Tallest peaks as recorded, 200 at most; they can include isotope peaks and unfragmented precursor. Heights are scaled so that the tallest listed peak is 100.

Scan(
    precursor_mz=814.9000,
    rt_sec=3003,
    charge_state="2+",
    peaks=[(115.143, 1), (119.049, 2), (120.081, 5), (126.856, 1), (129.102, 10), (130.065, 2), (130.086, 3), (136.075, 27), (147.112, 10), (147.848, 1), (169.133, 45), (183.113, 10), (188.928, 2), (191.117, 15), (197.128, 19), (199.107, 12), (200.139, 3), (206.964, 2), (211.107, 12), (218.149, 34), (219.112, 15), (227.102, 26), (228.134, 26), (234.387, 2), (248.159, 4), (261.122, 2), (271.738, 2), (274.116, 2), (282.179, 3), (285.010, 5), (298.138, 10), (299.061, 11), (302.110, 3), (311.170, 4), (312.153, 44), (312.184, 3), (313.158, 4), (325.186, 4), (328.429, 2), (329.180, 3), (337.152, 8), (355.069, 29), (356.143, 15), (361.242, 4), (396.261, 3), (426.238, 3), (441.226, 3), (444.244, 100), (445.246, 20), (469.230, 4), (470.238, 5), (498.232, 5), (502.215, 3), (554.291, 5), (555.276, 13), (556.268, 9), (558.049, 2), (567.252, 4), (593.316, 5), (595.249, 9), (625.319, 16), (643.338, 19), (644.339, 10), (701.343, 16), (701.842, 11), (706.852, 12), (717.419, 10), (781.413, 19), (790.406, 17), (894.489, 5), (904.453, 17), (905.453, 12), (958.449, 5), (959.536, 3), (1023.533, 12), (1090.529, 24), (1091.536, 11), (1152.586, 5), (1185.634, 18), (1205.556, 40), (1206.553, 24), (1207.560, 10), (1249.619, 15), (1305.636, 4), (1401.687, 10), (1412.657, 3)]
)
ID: LNPVDWNFAQPEAK [0.90]
Modifications: none | Molecular formula: C75H109N19O22 | Precursor error: -8.6 ppm | Explained intensity: 68% | Cleavages seen: 10 of 13 | Organism: Homo sapiens | Precursor neutral mass: 1627.785 Da | Order taken from the database: L1-N2, A9-Q10, P11-E12
Assigned peaks:
imm(F): 120.081
y1-H2O: 129.102
y1-NH3: 130.086
y1: 147.112
int PV-CO: 169.133
int FA-CO: 191.117
int PV: 197.128
int PE-CO: 199.107
a2: 200.139
b2-NH3: 211.107
y2: 218.149
int FA: 219.112
int PE: 227.102
b2: 228.134
int DW-CO: 274.116
int PEA: 298.138
int DW: 302.110
int NPV: 311.170
int PVD: 312.153
int PVD isotope: 313.158
b3: 325.186
y3-H2O: 329.180
y4-H2O: 426.238
y4: 444.244
y4 isotope: 445.246
int PVDW: 498.232
y5-H2O: 554.291
y5-NH3: 555.276
y6: 643.338
y6 isotope: 644.339
y12^2: 701.343
y12^2 isotope: 701.842
y7: 790.406
y8: 904.453
y8 isotope: 905.453
y9: 1090.529
y9 isotope: 1091.536
y10: 1205.556
y10 isotope: 1206.553
y10 2nd isotope: 1207.560
y12: 1401.687

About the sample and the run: Derived from Homo sapiens. The data were collected using HCD fragmentation.